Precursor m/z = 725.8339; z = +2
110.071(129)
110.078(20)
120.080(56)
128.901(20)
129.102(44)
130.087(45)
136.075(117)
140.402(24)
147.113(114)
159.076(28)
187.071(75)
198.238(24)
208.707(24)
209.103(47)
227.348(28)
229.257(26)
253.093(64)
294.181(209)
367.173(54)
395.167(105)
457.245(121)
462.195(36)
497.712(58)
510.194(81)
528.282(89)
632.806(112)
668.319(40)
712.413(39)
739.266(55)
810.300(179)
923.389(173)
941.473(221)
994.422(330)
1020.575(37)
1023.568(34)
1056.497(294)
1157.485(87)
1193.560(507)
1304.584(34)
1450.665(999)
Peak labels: 147.113 -> y1; 294.181 -> y2; 457.245 -> y3; 528.282 -> y4; 941.473 -> y9; 1056.497 -> y10; 1193.560 -> y11; 632.806 -> y12 2+; 668.319 -> y13 2+; 187.071 -> b2; 395.167 -> b4; 510.194 -> b5; 739.266 -> b8; 810.300 -> b9; 923.389 -> b10; 462.195 -> b10 2+; 994.422 -> b11; 497.712 -> b11 2+; 1157.485 -> b12; 129.102 -> y1-H2O; 130.087 -> y1-NH3; 159.076 -> a2; 367.173 -> a4; 1450.665 -> parent; 209.103 -> internal AH; 253.093 -> internal HD; 110.071 -> imm. H; 120.080 -> imm. F; 136.075 -> imm. Y
Leading candidate: DAAHDGGDAIAYFK
ID confidence: 0.99
Other possibilities: none
Modifications: none; Formula: C64H91N17O22; Theoretical neutral mass: 1449.6525 Da; Precursor error: +0.5 ppm; Cleavages seen: 11 of 13; Protein's organism: Treponema denticola; Neutral mass: 1449.653 Da; Stretches of unproven order: G6-D8

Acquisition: Proteins were digested with trypsin. Acquired on LTQ Orbitrap. The software merged each recognised isotope cluster into one peak at charge 1.